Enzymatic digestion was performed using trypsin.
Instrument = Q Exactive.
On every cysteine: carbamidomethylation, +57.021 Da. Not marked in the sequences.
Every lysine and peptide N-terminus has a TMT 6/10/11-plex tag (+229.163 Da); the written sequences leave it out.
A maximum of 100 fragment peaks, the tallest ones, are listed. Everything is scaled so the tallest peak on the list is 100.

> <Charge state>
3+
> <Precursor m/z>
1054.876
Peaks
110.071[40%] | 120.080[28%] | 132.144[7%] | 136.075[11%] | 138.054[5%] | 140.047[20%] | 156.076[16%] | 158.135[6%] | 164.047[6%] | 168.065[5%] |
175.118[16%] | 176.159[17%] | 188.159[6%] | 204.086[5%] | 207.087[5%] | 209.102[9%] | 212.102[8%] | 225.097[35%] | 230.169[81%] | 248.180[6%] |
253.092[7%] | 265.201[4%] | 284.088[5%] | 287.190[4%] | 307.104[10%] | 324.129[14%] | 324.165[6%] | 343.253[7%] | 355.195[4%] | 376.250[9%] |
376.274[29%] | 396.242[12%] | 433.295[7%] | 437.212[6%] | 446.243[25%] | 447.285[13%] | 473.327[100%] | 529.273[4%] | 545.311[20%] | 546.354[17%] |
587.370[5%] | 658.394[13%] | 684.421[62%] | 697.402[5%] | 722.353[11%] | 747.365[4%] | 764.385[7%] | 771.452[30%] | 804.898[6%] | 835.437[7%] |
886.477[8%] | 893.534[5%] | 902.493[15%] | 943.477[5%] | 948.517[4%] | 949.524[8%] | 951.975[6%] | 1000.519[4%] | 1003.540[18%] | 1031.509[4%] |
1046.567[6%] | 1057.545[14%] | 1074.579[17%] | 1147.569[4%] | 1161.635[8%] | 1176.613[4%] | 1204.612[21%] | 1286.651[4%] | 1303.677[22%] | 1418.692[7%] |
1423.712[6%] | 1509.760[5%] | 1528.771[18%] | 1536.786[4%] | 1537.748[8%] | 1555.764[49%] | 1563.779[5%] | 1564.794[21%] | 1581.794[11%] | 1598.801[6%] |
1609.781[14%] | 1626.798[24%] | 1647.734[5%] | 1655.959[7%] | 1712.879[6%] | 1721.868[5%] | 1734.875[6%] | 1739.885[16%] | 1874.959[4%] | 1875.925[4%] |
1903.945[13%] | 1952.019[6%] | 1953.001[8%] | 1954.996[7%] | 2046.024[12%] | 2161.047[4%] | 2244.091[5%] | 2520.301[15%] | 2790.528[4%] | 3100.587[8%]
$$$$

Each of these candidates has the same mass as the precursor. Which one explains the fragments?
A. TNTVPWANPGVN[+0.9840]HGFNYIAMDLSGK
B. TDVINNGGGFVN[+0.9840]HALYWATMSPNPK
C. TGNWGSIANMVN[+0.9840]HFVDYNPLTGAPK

Selected: B, TDVINNGGGFVN[+0.9840]HALYWATMSPNPK. The b and y ions that match come to 3 for A, 22 for B and 2 for C.

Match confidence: very high, 98%
Peaks accounted for: 110.07 imm(H), 120.08 imm(F), 136.08 imm(Y), 209.10 internal HA, 212.10 internal PN, 225.10 internal N[+0.9840]H-CO, 230.17 intact tag, 253.09 internal N[+0.9840]H, 324.13 internal N[+0.9840]HA, 376.27 y1+, 437.21 internal N[+0.9840]HAL, 446.24 b2+, 473.33 y2+, 529.27 y8-NH3++, 545.31 b3+, 587.37 y3+, 658.39 b4+, 684.42 y4+, 771.45 y5+, 804.90 b14-H2O++, 886.48 b6+, 902.49 y6+, 951.98 b16++, 1000.52 b8+, 1003.54 y7+, 1057.55 b9+, 1074.58 y8+, 1176.61 a10+, 1204.61 b10+, 1286.65 b11-NH3+, 1303.68 b11+, 1418.69 b12+, 1423.71 y10+, 1537.75 b13-H2O+, 1555.76 b13+, 1581.79 precursor++, 1598.80 a14+, 1609.78 b14-NH3+, 1626.80 b14+, 1721.87 b15-H2O+, 1739.89 b15+, 2244.09 b19-NH3+